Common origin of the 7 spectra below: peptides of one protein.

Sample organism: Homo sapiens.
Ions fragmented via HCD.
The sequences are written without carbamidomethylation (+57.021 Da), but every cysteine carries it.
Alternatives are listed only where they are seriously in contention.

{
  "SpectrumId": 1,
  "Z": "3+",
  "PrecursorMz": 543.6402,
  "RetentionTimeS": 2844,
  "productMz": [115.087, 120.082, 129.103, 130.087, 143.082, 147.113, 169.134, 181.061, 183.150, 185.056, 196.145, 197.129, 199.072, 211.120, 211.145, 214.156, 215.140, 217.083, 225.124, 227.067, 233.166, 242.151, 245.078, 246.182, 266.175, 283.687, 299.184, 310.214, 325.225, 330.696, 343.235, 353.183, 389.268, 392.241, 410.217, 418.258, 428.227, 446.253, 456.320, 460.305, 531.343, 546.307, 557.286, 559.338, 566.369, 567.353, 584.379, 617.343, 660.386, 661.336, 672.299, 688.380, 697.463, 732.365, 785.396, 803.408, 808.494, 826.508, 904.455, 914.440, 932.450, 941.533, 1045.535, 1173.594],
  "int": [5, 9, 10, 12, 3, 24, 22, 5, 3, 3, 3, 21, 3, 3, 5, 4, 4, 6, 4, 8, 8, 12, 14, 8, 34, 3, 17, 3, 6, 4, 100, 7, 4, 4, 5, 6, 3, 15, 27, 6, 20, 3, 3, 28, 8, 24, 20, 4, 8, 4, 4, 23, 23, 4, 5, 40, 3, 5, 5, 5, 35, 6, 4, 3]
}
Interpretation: [Carbamyl]-VRFIEDELQIPVK (very strong)
Matched peaks: y3 343.235; b6 803.408; b7 932.450; b4 559.338; y4 456.320; y1 147.113; y5-NH3 567.353; b5 688.380; y6 697.463; PV-CO internal 169.134; PV internal 197.129; y5 584.379; a4 531.343; b2 299.184; b3 446.253; ED internal 245.078; y1-NH3 130.087; LQ internal 242.151; y1-H2O 129.103; imm F 120.082; a5 660.386; ED-H2O internal 227.067; y2 246.182; a3 418.258; ED-CO internal 217.083; y3-H2O 325.225; y8 941.533; a7 904.455; b6-H2O 785.396; b7-H2O 914.440; IP internal 211.145; a1 115.087; y7 826.508; LQ-CO internal 214.156; b8 1045.535; b9 1173.594; y7-H2O 808.494; IPV internal 310.214; IP-CO internal 183.150; b1 143.082; RFIE internal 546.307

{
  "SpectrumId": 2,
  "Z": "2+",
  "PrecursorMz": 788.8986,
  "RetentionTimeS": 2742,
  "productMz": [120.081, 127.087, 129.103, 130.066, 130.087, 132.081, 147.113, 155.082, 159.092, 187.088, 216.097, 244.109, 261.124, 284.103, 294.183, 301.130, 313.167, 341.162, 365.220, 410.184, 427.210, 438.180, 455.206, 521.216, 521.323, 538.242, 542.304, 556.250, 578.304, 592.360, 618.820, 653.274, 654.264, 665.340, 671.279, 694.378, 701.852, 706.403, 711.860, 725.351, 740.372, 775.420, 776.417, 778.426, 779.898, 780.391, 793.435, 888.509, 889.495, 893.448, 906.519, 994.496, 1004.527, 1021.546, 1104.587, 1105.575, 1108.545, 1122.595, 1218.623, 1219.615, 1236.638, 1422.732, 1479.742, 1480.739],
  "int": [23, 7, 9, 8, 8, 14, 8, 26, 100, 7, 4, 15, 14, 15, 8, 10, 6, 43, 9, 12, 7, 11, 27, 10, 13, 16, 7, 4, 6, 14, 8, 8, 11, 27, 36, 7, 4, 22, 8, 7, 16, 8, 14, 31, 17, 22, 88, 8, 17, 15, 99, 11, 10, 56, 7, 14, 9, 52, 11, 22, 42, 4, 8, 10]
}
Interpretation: PGWNTDISNARAFK (very strong)
Matched peaks: imm W 159.092; y8 906.519; y7 793.435; y9 1021.546; y10 1122.595; b3 341.162; y11 1236.638; b6 671.279; b4 455.206; b2 155.082; imm F 120.081; y6 706.403; y11-NH3 1219.615; precursor-NH3²⁺ 780.391; precursor-H2O²⁺ 779.898; y8-NH3 889.495; b5-H2O 538.242; y13²⁺ 740.372; GW internal 244.109; y5 592.360; y10-NH3 1105.575; y4 521.323; b4-NH3 438.180; y11-H2O 1218.623; y13 isotope 1480.739; WN internal 301.130; y9-NH3 1004.527; y3 365.220; y1-H2O 129.103; y1 147.113; y8-H2O 888.509; y13 1479.742; b6-H2O 653.274; y12²⁺ 711.860; y7-H2O 775.420; y11²⁺ 618.820; y2 294.183; y1-NH3 130.087; y10-H2O 1104.587; a2 127.087; a4 427.210; a3 313.167; NT internal 216.097; b5 556.250

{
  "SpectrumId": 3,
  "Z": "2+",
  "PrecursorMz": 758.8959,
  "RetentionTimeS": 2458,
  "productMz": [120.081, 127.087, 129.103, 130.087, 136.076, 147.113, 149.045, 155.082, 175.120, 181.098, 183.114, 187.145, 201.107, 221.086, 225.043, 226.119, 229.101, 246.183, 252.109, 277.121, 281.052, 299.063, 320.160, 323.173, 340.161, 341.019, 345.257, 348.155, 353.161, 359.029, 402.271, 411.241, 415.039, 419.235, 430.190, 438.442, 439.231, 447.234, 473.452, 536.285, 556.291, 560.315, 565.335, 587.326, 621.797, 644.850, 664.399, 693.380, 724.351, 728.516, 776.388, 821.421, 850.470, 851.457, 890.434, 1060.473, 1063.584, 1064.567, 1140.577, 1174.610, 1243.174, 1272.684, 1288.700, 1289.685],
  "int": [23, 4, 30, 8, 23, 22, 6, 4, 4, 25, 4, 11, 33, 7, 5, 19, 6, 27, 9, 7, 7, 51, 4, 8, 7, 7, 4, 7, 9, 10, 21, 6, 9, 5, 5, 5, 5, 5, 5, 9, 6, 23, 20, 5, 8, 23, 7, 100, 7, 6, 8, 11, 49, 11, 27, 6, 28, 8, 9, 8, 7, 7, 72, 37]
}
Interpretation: MPPQNVGEVYGVVK (very strong)
Matched peaks: y13²⁺ 693.380; y12 1288.700; y8 850.470; a2 201.107; y1-H2O 129.103; y10 1063.584; y2 246.183; y12²⁺ 644.850; imm Y 136.076; y1 147.113; y4 402.271; y5 565.335; PQ internal 226.119; PPQNV internal 536.285; y1-NH3 130.087; y11-NH3 1174.610; PPQ internal 323.173; y6 664.399; b7 724.351; PQN internal 340.161; b2 229.101; PQNV internal 439.231; y11-H2O²⁺ 587.326; VYG internal 320.160

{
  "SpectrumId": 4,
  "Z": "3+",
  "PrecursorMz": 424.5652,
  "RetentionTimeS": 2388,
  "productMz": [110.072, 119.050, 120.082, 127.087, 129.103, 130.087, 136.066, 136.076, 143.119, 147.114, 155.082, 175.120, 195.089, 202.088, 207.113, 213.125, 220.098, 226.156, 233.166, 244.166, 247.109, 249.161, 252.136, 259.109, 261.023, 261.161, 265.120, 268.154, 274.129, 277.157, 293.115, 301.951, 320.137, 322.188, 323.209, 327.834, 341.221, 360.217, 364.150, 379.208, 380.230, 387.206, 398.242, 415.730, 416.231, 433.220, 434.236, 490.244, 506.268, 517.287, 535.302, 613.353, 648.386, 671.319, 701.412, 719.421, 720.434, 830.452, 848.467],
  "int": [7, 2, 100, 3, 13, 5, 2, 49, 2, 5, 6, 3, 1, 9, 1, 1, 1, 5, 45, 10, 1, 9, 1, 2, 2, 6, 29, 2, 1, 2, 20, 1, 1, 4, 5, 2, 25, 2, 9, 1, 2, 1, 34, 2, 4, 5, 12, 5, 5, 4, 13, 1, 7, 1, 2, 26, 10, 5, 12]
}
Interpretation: FLYEALHGPPK (very strong)
Matched peaks: imm F 120.082; imm Y 136.076; a2 233.166; y4 398.242; YE-CO internal 265.120; y7 719.421; y3 341.221; YE internal 293.115; y1-H2O 129.103; y5 535.302; y8 848.467; y2 244.166; LY-CO internal 249.161; YEA internal 364.150; imm H 110.072; y6 648.386; b2 261.161; GP internal 155.082; y8-H2O 830.452; y3-H2O 323.209; y1 147.114; y9²⁺ 506.268; y1-NH3 130.087; y2-H2O 226.156; ALH internal 322.188; GP-CO internal 127.087; y8-H2O²⁺ 415.730; LY internal 277.157; y7²⁺ 360.217; y5²⁺ 268.154; y4-H2O 380.230; GPP internal 252.136; ALHG internal 379.208; HG internal 195.089

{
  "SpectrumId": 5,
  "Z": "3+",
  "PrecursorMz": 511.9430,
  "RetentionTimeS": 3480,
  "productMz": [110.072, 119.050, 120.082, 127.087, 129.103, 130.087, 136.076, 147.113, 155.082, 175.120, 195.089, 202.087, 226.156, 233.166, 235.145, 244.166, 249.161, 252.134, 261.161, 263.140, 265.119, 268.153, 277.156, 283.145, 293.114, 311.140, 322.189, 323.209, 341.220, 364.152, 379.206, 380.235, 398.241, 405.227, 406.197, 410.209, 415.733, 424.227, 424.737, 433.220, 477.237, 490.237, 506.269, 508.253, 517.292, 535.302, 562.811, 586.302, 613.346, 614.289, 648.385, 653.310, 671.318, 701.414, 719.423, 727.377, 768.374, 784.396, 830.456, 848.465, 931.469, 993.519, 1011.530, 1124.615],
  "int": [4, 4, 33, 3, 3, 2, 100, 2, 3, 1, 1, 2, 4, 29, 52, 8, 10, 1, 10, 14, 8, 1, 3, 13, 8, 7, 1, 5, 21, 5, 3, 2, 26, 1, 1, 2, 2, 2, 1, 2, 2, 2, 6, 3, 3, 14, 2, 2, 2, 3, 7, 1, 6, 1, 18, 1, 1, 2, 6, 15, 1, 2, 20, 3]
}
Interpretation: VYFLYEALHGPPK (very strong)
Matched peaks: imm Y 136.076; a2 235.145; imm F 120.082; FL-CO internal 233.166; y4 398.241; y3 341.220; y9 1011.530; y7 719.423; y8 848.465; b2 263.140; y5 535.302; YF-CO internal 283.145; LY-CO internal 249.161; FL internal 261.161; YE internal 293.114; y2 244.166; YE-CO internal 265.119; YF internal 311.140; y6 648.385; y9²⁺ 506.269; y8-H2O 830.456; YEA internal 364.152; y3-H2O 323.209; y2-H2O 226.156; imm H 110.072; y1-H2O 129.103; y10 1124.615; GP internal 155.082; LY internal 277.156; GP-CO internal 127.087; y1 147.113; y9-H2O 993.519; YFL internal 424.227; y10²⁺ 562.811; LYEA internal 477.237; y8-H2O²⁺ 415.733; b3 410.209; y1-NH3 130.087; LYE internal 406.197; GPP internal 252.134; LHGP internal 405.227; ALH internal 322.189; y5²⁺ 268.153; y8²⁺ 424.737; HG internal 195.089

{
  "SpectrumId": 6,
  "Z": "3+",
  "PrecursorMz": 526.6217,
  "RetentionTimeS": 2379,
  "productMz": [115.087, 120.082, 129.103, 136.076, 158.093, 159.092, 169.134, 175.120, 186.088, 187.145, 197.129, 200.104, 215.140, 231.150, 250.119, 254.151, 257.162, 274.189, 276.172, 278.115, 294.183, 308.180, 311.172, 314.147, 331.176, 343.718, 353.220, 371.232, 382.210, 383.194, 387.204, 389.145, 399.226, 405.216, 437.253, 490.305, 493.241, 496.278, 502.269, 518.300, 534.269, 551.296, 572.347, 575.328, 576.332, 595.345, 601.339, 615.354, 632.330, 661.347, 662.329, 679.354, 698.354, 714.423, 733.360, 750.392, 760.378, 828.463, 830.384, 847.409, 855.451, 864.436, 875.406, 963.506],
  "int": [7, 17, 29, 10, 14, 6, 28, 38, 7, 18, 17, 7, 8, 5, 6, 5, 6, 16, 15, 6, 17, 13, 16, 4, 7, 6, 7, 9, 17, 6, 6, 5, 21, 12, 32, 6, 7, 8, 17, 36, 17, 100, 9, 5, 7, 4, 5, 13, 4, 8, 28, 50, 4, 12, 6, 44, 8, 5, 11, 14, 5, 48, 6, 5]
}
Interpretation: FKELPVNAQNYVR (very strong)
Matched peaks: y4 551.296; y5 679.354; y7 864.436; y6 750.392; y1 175.120; b4 518.300; y3 437.253; PV-CO internal 169.134; y5-NH3 662.329; imm F 120.082; PVNA internal 382.210; y4-NH3 534.269; PV internal 197.129; y2 274.189; PVN internal 311.172; b2 276.172; y1-NH3 158.093; y7-NH3 847.409; b5 615.354; b5²⁺ 308.180; b3 405.216; b6 714.423; imm Y 136.076; KEL internal 371.232; KEL-H2O internal 353.220; AQ internal 200.104; NA internal 186.088; a4 490.305; NY internal 278.115; NY-CO internal 250.119; y6-NH3 733.360; b3-H2O 387.204; y2-NH3 257.162; b7 828.463; y8 963.506; NAQ internal 314.147

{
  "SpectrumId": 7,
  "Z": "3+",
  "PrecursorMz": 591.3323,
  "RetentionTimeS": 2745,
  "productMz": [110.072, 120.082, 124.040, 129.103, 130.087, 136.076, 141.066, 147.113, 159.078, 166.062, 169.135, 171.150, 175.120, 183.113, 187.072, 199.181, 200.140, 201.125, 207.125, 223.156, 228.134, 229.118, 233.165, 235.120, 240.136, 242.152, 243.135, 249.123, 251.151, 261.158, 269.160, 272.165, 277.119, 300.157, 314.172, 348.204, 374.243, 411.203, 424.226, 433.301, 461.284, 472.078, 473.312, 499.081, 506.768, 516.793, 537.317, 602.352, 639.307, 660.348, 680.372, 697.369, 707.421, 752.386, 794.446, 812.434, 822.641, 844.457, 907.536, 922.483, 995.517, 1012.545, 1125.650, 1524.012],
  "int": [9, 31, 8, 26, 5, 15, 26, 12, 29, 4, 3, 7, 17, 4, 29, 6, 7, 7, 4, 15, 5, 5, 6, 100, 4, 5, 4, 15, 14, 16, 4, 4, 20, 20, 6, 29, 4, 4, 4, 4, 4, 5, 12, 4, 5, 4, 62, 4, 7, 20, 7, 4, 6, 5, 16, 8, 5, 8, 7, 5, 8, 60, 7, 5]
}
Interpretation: GEIIPHIPANQEVLNK (very strong)
Matched peaks: y9 1012.545; IPH internal 348.204; b2 187.072; a2 159.078; y1-H2O 129.103; b3 300.157; y2 261.158; y1 147.113; y4 473.312; imm H 110.072; y7 844.457; y9-NH3 995.517; y12²⁺ 680.372; y1-NH3 130.087; y9²⁺ 506.768; y3 374.243; a3 272.165; y5 602.352; PANQ internal 411.203

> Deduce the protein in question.
Adenylosuccinate synthetase isozyme 2 (ADSS2, P30520).

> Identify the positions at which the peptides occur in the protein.
VYFLYEALHGPPK (235-247), FLYEALHGPPK (237-247), MPPQNVGEVYGVVK (285-298), GEIIPHIPANQEVLNK (382-397), PGWNTDISNARAFK (406-419), FKELPVNAQNYVR (418-430), VRFIEDELQIPVK (429-441).

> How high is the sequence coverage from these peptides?
Covered: 79 of 456 residues = 17%.